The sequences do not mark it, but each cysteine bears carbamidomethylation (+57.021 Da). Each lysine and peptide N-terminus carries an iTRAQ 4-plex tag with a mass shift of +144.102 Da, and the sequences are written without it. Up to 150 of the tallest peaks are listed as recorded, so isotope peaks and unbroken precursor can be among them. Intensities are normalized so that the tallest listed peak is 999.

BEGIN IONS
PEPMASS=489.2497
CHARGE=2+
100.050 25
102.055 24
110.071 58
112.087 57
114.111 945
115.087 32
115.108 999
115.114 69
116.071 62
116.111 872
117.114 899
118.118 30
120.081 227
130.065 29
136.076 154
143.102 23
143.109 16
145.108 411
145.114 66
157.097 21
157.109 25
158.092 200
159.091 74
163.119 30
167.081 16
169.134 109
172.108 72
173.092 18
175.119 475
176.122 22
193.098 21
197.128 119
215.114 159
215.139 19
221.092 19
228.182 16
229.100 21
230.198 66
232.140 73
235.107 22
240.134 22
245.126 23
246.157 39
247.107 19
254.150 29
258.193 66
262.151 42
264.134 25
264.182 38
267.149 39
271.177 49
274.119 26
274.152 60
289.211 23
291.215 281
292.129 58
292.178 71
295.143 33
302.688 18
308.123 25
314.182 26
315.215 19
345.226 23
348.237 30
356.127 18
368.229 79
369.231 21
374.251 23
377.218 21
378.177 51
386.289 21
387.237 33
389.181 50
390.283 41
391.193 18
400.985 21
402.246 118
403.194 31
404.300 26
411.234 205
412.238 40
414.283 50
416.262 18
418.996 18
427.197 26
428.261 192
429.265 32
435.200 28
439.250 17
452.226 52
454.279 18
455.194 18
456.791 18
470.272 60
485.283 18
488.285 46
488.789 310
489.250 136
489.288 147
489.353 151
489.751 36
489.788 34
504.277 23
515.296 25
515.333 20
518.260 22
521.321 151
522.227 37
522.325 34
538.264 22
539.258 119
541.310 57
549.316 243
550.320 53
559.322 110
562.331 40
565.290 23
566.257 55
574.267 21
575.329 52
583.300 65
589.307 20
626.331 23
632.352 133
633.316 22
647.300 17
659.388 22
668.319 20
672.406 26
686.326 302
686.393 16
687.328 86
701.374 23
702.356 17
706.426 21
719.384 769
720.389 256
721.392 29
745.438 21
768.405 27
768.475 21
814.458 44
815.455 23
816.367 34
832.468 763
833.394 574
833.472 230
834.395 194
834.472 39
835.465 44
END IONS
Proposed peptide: FFSGYGR
Conf.: 99%
Mods: only the fixed ones
Mass error: -4.1 ppm
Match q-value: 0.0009
Neutral mass: 976.485 Da
Residues whose order the peaks leave open: none
Interpreted peaks: immonium R-NH3 = 112.087, reporter = 114.111, reporter = 115.108, reporter = 115.114, reporter = 116.111, reporter = 117.114, reporter M+1 = 118.118, immonium F = 120.081, immonium Y = 136.076, cleaved tag = 145.108, y1-H2O = 157.109, y1-NH3 = 158.092, y1 = 175.119, y1 M+1 = 176.122, y2-NH3 = 215.114, y2 = 232.140, a1 = 264.182, int. FSG-H2O = 274.119, int. FSG = 292.129, b1 = 292.178, int. SGY = 308.123, y3-NH3 = 378.177, y4-NH3 = 435.200, b2 = 439.250, y4 = 452.226, int. FSGY = 455.194, parent²⁺ = 489.250, parent²⁺ M+1 = 489.751, y5-NH3 = 522.227, y5 = 539.258, b4-H2O = 565.290, b4 = 583.300, y6-H2O = 668.319, y6 = 686.326, y6 M+1 = 687.328

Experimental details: Source species: Mus musculus. Experimental condition: material: sperm; itraq mix: Cmtm4 knockout and wild type. Digestion enzyme: trypsin. Instrument for these spectra: Q Exactive.